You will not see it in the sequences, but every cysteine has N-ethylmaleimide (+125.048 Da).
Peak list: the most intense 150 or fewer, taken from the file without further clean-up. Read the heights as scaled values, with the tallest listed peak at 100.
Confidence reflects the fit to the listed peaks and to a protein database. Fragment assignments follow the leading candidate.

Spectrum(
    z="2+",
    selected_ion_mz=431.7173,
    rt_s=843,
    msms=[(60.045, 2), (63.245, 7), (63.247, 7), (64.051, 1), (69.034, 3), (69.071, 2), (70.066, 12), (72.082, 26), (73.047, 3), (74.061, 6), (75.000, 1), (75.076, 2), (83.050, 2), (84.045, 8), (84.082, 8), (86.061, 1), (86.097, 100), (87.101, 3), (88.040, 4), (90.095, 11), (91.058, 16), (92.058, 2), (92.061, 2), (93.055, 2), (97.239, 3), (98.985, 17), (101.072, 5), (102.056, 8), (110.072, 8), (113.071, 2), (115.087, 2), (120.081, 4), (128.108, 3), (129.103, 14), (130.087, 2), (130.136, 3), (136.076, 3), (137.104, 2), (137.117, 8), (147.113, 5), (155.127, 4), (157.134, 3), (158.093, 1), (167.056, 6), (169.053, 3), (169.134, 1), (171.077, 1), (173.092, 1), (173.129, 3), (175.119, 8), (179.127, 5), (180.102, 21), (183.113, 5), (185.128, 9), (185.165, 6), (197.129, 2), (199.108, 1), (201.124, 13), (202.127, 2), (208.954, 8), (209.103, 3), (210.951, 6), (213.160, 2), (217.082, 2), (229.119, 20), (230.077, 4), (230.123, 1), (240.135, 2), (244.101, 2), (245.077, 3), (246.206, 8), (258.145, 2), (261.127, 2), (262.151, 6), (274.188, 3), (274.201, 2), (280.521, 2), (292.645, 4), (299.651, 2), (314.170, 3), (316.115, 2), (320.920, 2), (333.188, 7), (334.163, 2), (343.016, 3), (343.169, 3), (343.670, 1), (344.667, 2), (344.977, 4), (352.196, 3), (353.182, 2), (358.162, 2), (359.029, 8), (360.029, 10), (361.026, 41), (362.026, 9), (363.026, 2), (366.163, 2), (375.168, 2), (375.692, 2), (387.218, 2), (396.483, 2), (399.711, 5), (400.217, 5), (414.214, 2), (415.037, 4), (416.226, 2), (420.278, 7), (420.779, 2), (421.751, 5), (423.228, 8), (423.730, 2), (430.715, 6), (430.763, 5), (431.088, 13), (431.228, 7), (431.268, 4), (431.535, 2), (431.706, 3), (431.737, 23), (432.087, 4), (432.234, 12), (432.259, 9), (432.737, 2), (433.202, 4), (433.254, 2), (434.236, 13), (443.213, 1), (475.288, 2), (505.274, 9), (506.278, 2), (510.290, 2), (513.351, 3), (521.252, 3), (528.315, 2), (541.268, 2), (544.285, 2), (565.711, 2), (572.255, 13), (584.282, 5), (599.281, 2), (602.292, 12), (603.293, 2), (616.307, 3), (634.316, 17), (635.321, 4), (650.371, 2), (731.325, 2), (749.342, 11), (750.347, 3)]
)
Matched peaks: 175.119 (y1), 333.188 (y3), 434.236 (y4), 505.274 (y5), 634.316 (y6), 749.342 (y7), 229.119 (b2), 358.162 (b3), 158.093 (y1-NH3), 416.226 (y4-H2O), 616.307 (y6-H2O), 201.124 (a2), 316.115 (int DEA), 74.061 (imm T), 84.045 (imm E-H2O), 86.097 (imm L/I), 88.040 (imm D), 102.056 (imm E), 87.101 (imm L/I isotope), 202.127 (a2 isotope), 230.123 (b2 isotope), 506.278 (y5 isotope), 635.321 (y6 isotope), 750.347 (y7 isotope)
Likeliest peptide: LDEATGTR
Confidence: confident, 99%
Not ruled out: nothing close
Mods: none | Formula: C34H59N11O15 | Error: +1.0 ppm | Backbone bonds with an ion: 6 of 7 | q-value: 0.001 | Protein match: Methionine--tRNA ligase, mitochondrial (MetRS-m, Q9VFL5) | Protein's organism: Drosophila melanogaster | Precursor neutral mass: 861.420 Da | Order not fixed by the main ion series: G6-T7

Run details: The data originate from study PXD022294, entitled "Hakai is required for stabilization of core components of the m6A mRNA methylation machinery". organism=Drosophila melanogaster. The proteins were cleaved with trypsin. Acquisition details: instrument Q Exactive Plus, fragmentation HCD.